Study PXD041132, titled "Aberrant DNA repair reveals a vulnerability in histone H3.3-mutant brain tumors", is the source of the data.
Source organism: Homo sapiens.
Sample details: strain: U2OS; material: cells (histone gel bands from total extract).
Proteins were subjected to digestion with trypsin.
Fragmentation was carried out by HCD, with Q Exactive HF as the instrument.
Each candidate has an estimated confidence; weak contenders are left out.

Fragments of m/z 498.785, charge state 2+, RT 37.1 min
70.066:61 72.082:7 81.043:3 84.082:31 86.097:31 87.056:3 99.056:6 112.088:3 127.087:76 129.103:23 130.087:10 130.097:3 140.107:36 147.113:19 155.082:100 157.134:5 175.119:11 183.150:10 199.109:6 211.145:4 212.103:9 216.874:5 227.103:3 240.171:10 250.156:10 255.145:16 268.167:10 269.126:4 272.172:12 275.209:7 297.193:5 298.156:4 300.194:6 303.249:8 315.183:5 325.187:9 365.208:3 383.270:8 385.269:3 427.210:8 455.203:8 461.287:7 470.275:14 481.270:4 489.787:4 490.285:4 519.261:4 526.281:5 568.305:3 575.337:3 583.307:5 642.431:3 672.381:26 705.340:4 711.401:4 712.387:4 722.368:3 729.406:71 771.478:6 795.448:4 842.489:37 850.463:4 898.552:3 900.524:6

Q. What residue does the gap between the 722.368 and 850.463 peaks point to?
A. A residue mass of 128.095, that of lysine (K), matches the observed gap of 128.095.

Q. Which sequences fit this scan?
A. GPLGPNWKK, 99%

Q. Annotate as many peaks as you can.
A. 70.066 (imm. P); 84.082 (imm. K-NH3); 86.097 (imm. L/I); 87.056 (imm. N); 127.087 (a_2); 129.103 (y_1-H2O); 130.087 (y_1-NH3); 147.113 (y_1); 155.082 (b_2); 183.150 (int(PL-CO)); 211.145 (int(PL)); 212.103 (int(PN)); 240.171 (a_3); 250.156 (b_3-H2O); 268.167 (b_3); 269.126 (int(GPN)); 275.209 (y_2); 297.193 (a_4); 315.183 (int(WK)); 325.187 (b_4); 365.208 (y_6^2+); 455.203 (int(GPNW)); 461.287 (y_3); 470.275 (y_8^2+); 489.787 (precursor-H2O^2+); 519.261 (b_6-NH3); 526.281 (int(PNWK)); 575.337 (y_4); 672.381 (y_5); 705.340 (b_7-NH3); 712.387 (y_6-NH3); 722.368 (b_7); 729.406 (y_6); 842.489 (y_7); 850.463 (b_8)

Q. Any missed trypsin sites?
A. The missed-cleavage count is 1, with no cut after K8.

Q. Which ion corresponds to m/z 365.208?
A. Ion: y_6^2+. m/z: 365.208. Corresponds to the last 6 residues (GPNWKK), charge 2+.

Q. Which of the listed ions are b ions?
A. b2, b3, b4, b7 and b8.